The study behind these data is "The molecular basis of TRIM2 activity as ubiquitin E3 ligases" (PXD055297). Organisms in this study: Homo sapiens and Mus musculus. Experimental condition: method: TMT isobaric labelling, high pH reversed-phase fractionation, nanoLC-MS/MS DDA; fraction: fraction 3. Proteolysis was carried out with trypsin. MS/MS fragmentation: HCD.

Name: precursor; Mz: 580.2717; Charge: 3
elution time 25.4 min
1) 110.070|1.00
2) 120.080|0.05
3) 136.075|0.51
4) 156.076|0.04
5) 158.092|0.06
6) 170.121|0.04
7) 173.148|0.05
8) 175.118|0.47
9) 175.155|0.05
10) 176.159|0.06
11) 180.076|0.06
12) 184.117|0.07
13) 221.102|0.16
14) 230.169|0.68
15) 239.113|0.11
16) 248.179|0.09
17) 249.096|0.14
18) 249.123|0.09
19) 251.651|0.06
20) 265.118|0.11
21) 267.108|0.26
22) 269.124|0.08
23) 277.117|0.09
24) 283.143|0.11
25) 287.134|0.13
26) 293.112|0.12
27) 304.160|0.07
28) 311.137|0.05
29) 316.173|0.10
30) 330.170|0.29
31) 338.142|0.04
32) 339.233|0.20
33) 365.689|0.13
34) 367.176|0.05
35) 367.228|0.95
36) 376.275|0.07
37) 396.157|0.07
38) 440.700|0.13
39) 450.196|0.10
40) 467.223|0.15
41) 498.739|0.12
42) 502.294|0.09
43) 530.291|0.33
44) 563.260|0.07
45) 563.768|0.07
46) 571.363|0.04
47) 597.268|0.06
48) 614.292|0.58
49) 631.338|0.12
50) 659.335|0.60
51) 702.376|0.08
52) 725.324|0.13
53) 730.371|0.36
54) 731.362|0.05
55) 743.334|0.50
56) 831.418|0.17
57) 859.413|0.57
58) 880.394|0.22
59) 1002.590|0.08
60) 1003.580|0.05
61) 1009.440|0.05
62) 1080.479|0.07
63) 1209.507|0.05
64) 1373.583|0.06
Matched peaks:
  175.118 y1 +R
  304.160 y2 +E
  467.223 y3 +Y
  614.292 y4 +F
  743.334 y5 +E
  880.394 y6 +H
  440.700 y6^2
  1009.440 y7 +E
  1080.479 y8 +A
  1209.507 y9 +E
  367.228 b1 +(+229.16)-H
  184.117 b1^2
  530.291 b2 +Y
  659.335 b3 +E
  330.170 b3^2
  730.371 b4 +A
  365.689 b4^2
  859.413 b5 +E
  498.739 b6^2 +H
  563.260 b7^2 +E
  158.092 y1-NH3
  287.134 y2-NH3
  450.196 y3-NH3
  597.268 y4-NH3
  725.324 y5-H2O
  339.233 a1
  502.294 a2
  631.338 a3
  702.376 a4
  831.418 a5
  239.113 int. EH-CO
  249.096 int. EH-H2O
  249.123 int. EF-CO
  265.118 int. YE-CO
  267.108 int. EH
  277.117 int. EF
  283.143 int. FY-CO
  293.112 int. YE
  311.137 int. FY
  338.142 int. AEH
  110.070 imm(H)
  120.080 imm(F)
  136.075 imm(Y)
  230.169 cleaved tag
Sequence: (+229.16)-HYEAEHEFYER (very strong)
PTMs: a TMT 6/10/11-plex tag on the N-terminus | Chemical formula: C76[13C]4H108N19[15N]O24 | Precursor mass error: -1.0 ppm | Matched intensity: 88% | Cleavages seen: 10 of 10 | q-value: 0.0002 | Species: Mus musculus | Observed mass: 1737.793 Da | Residues the ladder does not order: none